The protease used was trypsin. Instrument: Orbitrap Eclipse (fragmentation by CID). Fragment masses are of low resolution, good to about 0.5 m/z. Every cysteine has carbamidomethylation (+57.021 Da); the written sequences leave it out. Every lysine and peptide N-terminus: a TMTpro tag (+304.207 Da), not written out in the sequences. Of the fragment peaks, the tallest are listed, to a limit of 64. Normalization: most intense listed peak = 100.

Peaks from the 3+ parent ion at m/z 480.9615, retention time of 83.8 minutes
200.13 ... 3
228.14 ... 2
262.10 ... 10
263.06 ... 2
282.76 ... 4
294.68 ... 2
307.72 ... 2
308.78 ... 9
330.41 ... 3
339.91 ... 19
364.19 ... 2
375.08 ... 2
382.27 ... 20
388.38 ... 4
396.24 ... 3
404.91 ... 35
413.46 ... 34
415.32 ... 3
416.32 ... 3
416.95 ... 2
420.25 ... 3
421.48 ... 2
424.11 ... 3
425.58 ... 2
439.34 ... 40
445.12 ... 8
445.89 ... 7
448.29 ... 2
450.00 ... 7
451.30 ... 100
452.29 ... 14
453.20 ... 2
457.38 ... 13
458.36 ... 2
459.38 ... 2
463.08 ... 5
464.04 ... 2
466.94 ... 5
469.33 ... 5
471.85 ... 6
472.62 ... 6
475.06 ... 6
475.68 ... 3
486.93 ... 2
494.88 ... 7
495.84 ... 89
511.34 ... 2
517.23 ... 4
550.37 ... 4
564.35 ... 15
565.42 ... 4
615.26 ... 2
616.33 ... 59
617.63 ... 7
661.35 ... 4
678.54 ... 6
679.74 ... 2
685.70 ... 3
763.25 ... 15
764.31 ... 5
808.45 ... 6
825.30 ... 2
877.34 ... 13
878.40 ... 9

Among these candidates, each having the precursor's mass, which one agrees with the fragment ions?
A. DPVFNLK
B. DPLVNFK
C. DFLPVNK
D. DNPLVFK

Choice A (DPVFNLK).

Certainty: 99%
Peak identities:
308.78  b3++
339.91  y3++
382.27  b4++
413.46  y4++
420.25  b1
439.34  b5++
451.30  y1
452.29  y1 iso1
495.84  b6++
511.34  y6++
517.23  b2
564.35  y2
565.42  y2 iso1
616.33  b3
678.54  y3
763.25  b4
764.31  b4 iso1
877.34  b5
878.40  b5 iso1